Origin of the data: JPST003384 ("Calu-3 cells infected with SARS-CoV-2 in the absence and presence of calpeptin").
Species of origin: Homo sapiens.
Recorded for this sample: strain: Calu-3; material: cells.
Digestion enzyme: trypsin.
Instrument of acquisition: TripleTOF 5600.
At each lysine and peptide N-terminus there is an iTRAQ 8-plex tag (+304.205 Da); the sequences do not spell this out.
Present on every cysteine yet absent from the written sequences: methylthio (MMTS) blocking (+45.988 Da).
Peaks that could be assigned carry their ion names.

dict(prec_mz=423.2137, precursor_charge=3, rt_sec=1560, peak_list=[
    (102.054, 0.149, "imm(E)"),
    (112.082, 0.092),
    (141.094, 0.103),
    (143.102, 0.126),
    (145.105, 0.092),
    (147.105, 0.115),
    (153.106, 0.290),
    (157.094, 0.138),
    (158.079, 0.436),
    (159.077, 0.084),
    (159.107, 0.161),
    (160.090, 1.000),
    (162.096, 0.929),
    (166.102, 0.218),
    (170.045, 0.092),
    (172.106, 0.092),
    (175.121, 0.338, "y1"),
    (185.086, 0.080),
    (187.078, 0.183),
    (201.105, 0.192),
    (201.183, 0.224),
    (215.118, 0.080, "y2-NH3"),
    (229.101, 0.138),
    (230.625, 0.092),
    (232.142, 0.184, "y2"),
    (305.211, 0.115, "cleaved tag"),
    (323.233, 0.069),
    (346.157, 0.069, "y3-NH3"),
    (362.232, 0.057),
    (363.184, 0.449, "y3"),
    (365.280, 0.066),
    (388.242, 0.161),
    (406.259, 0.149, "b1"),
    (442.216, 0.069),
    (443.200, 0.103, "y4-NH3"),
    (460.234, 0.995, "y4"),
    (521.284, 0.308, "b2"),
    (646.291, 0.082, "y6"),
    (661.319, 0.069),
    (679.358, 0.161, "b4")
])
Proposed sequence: TDTGEPMGR - firm
PTMs: only the fixed ones
Precursor error: +0.9 ppm
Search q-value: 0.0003
Taxon: Homo sapiens
Order taken from the database: none